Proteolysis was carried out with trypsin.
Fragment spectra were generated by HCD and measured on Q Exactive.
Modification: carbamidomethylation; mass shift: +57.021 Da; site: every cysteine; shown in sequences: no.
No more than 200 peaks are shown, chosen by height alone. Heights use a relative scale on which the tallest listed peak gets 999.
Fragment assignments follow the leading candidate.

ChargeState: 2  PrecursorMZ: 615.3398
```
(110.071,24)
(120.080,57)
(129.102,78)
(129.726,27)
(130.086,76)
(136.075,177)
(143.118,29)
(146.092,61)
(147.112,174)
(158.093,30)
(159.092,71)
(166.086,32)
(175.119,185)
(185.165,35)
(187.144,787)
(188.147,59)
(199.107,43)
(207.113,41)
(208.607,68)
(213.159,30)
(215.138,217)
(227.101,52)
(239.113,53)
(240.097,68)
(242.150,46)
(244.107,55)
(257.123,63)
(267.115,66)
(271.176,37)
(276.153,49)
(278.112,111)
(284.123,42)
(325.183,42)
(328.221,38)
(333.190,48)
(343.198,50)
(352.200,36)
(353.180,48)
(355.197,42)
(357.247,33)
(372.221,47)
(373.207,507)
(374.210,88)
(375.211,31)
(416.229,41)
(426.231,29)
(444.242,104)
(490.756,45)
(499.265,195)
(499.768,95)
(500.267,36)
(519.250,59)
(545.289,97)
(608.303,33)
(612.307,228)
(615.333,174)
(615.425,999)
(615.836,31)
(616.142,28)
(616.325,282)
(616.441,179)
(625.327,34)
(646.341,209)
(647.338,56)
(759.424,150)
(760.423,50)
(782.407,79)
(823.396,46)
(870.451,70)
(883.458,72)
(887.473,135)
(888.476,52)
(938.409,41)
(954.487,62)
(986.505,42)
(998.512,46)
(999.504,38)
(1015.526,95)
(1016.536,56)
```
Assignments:
147.112 y(1) +K
276.153 y(2) +E
373.207 y(3) +P
444.242 y(4) +A
545.289 y(5) +T
646.341 y(6) +T
759.424 y(7) +L
887.473 y(8) +Q
1015.526 y(9) +Q
215.138 b(2) +TL
343.198 b(3) +Q
129.102 y(1)-H2O
130.086 y(1)-NH3
355.197 y(3)-H2O
426.231 y(4)-H2O
870.451 y(8)-NH3
998.512 y(9)-NH3
499.265 y(9)-H2O^2
325.183 b(3)-H2O
187.144 a(2)
199.107 int(PE-CO)
227.101 int(PE)
242.150 int(LQ)
257.123 int(QQ)
188.147 a(2) isotope
374.210 y(3) isotope
375.211 y(3) 2nd isotope
499.768 y(9)-H2O^2 isotope
500.267 y(9)-H2O^2 2nd isotope
760.423 y(7) isotope
888.476 y(8) isotope
1016.536 y(9) isotope
Suggested sequence: TLQQLTTAPEK
Reliability: confident, 99%
Molecular formula: C53H92N14O19; Calculated mass: 1228.6663 Da; Matched intensity: 48%; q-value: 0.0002; Measured neutral mass: 1228.665 Da